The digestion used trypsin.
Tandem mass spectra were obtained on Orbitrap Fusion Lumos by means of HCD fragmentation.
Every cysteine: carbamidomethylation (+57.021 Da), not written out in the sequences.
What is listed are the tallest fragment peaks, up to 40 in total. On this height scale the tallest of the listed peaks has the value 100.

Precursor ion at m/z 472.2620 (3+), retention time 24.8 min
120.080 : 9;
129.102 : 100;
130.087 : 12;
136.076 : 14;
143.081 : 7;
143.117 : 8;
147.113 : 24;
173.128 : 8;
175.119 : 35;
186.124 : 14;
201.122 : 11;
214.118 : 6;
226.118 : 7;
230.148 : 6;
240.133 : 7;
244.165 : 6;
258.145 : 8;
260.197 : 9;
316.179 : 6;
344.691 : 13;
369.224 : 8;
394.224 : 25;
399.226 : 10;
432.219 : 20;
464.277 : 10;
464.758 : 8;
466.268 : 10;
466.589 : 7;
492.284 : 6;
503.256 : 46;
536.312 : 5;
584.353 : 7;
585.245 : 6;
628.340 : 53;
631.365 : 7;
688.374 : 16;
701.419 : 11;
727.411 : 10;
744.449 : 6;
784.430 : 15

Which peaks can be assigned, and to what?
y(1) +R (175.12); y(4) +GAE (432.22); y(5) +A (503.26); y(6)^2 +K (316.18); y(7) +G (688.37); y(7)^2 (344.69); y(8)^2 +V (394.22); b(3)^2 +TRL (186.12); b(6) +AAD (628.34); b(7) +V (727.41); b(8) +G (784.43); b(10)^2 +KA (492.28); parent-17^3 (466.59); AA internal (143.08)

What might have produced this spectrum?
1. TRLAADVGKAGAER (0.99)

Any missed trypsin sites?
The count is 2, after R2 and K9.